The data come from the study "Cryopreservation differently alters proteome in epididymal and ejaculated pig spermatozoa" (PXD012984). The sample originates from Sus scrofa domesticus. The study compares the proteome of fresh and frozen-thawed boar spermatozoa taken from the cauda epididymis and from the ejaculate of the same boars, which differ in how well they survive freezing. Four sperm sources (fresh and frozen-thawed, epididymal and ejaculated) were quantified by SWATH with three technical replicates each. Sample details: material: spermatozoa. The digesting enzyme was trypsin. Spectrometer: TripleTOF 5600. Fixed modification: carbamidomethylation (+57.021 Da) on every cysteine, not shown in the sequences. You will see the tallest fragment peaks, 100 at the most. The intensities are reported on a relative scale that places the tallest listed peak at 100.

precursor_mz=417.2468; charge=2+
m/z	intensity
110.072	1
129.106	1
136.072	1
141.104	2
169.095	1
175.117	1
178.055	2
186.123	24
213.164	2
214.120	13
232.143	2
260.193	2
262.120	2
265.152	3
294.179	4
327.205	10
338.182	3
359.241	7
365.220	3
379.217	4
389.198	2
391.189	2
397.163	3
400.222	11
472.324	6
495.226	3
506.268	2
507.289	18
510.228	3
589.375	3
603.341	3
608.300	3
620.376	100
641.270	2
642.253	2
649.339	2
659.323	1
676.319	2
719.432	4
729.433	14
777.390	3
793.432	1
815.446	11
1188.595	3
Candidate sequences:
1) NVLVNFK	probable
Modifications: none
Precursor mass error: -2.0 ppm
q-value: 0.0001
Precursor neutral mass: 832.479 Da
Order not shown by the fragments: V4-N5, F6-K7
Fragment matches: a2 186.123, b2 214.120, y2 294.179, b3 327.205, y4 507.289, y5-17 603.341, y5 620.376, y6 719.432